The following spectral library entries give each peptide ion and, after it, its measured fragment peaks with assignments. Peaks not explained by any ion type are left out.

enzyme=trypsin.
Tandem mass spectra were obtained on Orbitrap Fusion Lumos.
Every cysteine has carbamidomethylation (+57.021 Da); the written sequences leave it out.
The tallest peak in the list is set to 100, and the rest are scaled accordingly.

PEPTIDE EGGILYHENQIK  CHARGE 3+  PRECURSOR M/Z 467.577
* (129.102) 6 = y1-H2O
* (130.086) 5 = y1-NH3
* (136.076) 9 = imm(Y)
* (143.118) 17 = GI-CO internal
* (147.112) 8 = y1
* (169.061) 9 = b2-H2O
* (171.113) 2 = GI internal
* (226.082) 2 = b3-H2O
* (228.135) 3 = GGI internal
* (243.109) 2 = NQ internal
* (260.197) 4 = y2
* (267.109) 3 = HE internal
* (273.135) 2 = YH-CO internal
* (301.130) 8 = YH internal
* (339.167) 3 = b4-H2O
* (354.142) 2 = ENQ-H2O internal
* (372.152) 4 = ENQ internal
* (381.153) 2 = HEN internal
* (414.214) 6 = LYH internal
* (430.173) 3 = YHE internal
* (502.300) 9 = y4
* (509.212) 9 = HENQ internal
* (543.256) 2 = LYHE internal
* (613.332) 3 = y5-H2O
* (631.342) 24 = y5
* (750.384) 2 = y6-H2O
* (751.375) 5 = y6-NH3
* (768.399) 100 = y6
* (914.440) 5 = y7-NH3
* (931.465) 50 = y7
* (1027.526) 2 = y8-NH3
* (1044.548) 34 = y8
* (1157.631) 3 = y9
* (1214.657) 2 = y10
* (1271.671) 2 = y11
Probability: 99%

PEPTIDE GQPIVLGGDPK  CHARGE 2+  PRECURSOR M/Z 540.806
* (129.102) 15 = y1-H2O
* (130.086) 4 = y1-NH3
* (147.113) 15 = y1
* (158.093) 4 = a2
* (169.061) 30 = b2-NH3
* (183.149) 38 = PI-CO internal
* (185.165) 5 = IV-CO internal
* (186.088) 33 = b2
* (211.144) 38 = PI internal
* (213.160) 7 = IV internal
* (226.155) 11 = y2-H2O
* (244.166) 100 = y2
* (310.213) 38 = PIV internal
* (343.162) 6 = LGGD internal
* (416.214) 4 = y4
* (423.297) 10 = PIVL internal
* (473.236) 24 = y5
* (480.320) 3 = PIVLG internal
* (586.321) 32 = y6
* (685.389) 63 = y7
* (798.472) 16 = y8
* (895.525) 96 = y9
Probability: 99%